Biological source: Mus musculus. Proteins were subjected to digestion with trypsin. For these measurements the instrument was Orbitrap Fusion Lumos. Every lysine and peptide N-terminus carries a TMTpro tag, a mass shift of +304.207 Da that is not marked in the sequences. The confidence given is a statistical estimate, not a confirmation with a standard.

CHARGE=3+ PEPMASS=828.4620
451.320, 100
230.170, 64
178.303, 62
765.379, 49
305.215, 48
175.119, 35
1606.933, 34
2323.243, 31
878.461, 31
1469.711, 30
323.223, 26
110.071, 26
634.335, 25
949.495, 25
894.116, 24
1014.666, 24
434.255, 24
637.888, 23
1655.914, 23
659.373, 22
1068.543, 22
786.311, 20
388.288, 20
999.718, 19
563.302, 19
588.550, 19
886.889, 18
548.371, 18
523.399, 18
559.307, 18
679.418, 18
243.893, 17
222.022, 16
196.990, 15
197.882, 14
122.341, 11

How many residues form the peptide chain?
13 residues.

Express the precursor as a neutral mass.
It is 2482.364 Da, since (m/z − 1.00728) × 3 gives that value.

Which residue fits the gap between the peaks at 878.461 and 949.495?
Subtraction gives 71.034, which matches the residue mass of alanine (A) (71.037).

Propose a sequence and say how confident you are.
  EEAMIAYVEEMKK (0.99)

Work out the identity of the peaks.
305.22 whole tag, 434.26 b1, 451.32 y1, 563.30 b2, 634.34 b3, 765.38 b4, 878.46 b5, 949.50 b6, 1014.67 y3, 1469.71 b10